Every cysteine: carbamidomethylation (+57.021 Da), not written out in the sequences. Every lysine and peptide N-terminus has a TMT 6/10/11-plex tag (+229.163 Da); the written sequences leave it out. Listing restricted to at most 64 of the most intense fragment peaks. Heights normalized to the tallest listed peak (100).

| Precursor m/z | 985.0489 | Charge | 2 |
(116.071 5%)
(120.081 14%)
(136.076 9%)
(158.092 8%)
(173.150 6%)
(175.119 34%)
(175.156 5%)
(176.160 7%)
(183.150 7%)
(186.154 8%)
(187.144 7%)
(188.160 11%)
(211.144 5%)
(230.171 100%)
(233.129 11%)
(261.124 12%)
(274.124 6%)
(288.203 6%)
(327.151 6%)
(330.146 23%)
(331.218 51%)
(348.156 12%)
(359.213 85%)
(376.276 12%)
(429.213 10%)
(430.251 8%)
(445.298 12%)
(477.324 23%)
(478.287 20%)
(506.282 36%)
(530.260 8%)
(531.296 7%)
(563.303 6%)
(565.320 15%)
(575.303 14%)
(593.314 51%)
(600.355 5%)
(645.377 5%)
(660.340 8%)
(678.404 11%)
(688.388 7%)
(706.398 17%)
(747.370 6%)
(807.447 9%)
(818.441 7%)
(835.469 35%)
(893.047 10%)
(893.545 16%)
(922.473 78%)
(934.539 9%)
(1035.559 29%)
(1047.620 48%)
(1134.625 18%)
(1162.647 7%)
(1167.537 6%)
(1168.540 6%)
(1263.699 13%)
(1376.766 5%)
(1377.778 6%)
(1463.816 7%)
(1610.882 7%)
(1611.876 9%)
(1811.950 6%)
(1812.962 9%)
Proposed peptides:
1) EFSITDLVPYSVTLR 99%
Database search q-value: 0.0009; Protein match: Heat shock 70 kDa protein 4L (Hspa4l, P48722); Position in protein: 391-405; Stretches of unproven order: P9-T13
Ions assigned: 175.119 = y1, 288.203 = y2, 835.469 = y7, 934.539 = y8, 1047.620 = y9, 1162.647 = y10, 1263.699 = y11, 1463.816 = y13, 1610.882 = y14, 359.213 = b1, 506.282 = b2, 593.314 = b3, 706.398 = b4, 807.447 = b5, 922.473 = b6, 1035.559 = b7, 1134.625 = b8, 158.092 = y1-NH3, 818.441 = y7-NH3, 575.303 = b3-H2O, 688.388 = b4-H2O, 331.218 = a1, 478.287 = a2, 565.320 = a3, 678.404 = a4, 233.129 = int. PY-CO, 261.124 = int. PY, 330.146 = int. PYS-H2O, 348.156 = int. PYS, 120.081 = immonium F, 136.076 = immonium Y, 230.171 = whole tag, 1611.876 = y14 M+1

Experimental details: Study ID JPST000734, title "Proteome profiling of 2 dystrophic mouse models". organism=Mus musculus. Sample conditions: strain: C57BL/6 background; material: tibialis anterior muscle; health: mixed: healthy and Duchenne muscular dystrophy models; time: 16 weeks of age; multiplexed genotypes: wild type, mdx, mdx52 (3 mice each); fraction: IEF fraction 33. The proteins underwent trypsin digestion. MS instrument: Q Exactive | fragmentation: HCD.